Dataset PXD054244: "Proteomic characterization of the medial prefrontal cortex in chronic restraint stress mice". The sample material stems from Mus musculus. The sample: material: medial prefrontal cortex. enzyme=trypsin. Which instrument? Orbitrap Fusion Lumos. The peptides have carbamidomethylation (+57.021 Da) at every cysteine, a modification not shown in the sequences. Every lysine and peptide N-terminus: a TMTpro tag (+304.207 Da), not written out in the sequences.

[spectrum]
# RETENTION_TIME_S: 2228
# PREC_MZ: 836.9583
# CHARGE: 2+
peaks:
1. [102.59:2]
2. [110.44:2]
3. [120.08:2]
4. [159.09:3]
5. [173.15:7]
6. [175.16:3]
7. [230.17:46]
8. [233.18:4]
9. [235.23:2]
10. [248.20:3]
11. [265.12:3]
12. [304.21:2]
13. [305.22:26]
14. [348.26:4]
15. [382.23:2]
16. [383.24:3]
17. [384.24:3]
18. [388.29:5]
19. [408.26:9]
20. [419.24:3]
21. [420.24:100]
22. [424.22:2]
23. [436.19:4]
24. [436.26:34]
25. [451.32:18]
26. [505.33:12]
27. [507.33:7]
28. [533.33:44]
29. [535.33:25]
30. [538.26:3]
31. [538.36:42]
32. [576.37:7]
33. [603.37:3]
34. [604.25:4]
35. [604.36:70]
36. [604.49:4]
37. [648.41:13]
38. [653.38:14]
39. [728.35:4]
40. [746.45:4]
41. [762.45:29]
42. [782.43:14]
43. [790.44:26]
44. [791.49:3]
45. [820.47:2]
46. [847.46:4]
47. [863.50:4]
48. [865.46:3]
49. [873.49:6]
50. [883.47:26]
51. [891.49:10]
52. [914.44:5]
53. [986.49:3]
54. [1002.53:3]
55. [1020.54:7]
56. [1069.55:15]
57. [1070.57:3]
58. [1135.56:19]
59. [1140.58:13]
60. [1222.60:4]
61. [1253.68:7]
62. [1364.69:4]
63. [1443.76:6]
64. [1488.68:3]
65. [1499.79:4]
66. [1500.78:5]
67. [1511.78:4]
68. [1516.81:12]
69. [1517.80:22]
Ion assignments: 451.32 = y1 +K | 538.36 = y2 +S | 653.38 = y3 +D | 782.43 = y4 +E | 883.47 = y5 +T | 1069.55 = y6 +W | 1140.58 = y7 +A | 1253.68 = y8 +I | 420.24 = b1 +D | 533.33 = b2 +I | 604.36 = b3 +A | 790.44 = b4 +W | 891.49 = b5 +T | 1020.54 = b6 +E | 1135.56 = b7 +D | 1222.60 = b8 +S | 865.46 = y5-18 | 873.49 = b5-18 | 1002.53 = b6-18 | 505.33 = a2 | 576.37 = a3 | 762.45 = a4 | 863.50 = a5 | 159.09 = immonium W | 305.22 = tag ion
Candidates: {"DIAWTEDSK": "99%"}
Modified residues: only the fixed ones
Chemical formula: C62[13C]14H119N13[15N]4O24
Explained intensity: 64%
Protein: WD repeat-containing protein 1 (Wdr1, O88342)
Location: 107-115
Organism: Mus musculus
Measured neutral mass: 1671.902 Da